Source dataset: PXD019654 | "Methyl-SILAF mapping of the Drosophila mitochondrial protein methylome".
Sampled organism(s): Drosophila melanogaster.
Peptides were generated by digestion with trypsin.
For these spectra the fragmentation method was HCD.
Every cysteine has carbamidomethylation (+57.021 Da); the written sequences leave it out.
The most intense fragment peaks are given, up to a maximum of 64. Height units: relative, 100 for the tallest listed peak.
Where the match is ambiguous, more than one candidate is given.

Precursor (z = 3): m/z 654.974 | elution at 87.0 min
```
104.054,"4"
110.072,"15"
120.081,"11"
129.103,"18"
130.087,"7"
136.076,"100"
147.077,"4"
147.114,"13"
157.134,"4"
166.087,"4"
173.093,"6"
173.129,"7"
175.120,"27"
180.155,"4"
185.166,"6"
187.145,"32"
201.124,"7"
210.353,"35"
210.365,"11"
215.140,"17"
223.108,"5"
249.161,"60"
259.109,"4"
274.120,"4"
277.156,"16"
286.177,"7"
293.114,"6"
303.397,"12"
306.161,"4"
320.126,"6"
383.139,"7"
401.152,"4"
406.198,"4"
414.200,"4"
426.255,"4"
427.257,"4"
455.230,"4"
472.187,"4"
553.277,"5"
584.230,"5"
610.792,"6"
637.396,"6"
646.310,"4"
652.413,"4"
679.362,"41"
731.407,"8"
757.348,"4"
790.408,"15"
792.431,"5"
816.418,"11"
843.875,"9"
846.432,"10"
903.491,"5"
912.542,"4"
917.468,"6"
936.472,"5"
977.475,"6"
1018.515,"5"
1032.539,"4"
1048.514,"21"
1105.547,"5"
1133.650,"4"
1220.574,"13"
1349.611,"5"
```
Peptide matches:
1. YLSSYEN[Deamidated]STTHPYIMR (confidence 99%)
Molecular formula: C87H127N21O29S
Calculated mass: 1961.8829 Da
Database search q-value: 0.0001
Order not fixed by the main ion series: Y1-L2, S3-Y5, P12-I14
What each peak is:
136.076: Imm-Y
249.161: a2
679.362: y5
175.120: y1
277.156: b2
110.072: Imm-H
1220.574: y10
816.418: y6
843.875: y14(2+)
201.124: internal LS
173.129: internal LS-CO
610.792: y10(2+)
293.114: internal YE
917.468: y7
553.277: y9(2+)
1018.515: y8
1349.611: y11
1105.547: y9
306.161: y2
104.054: Imm-M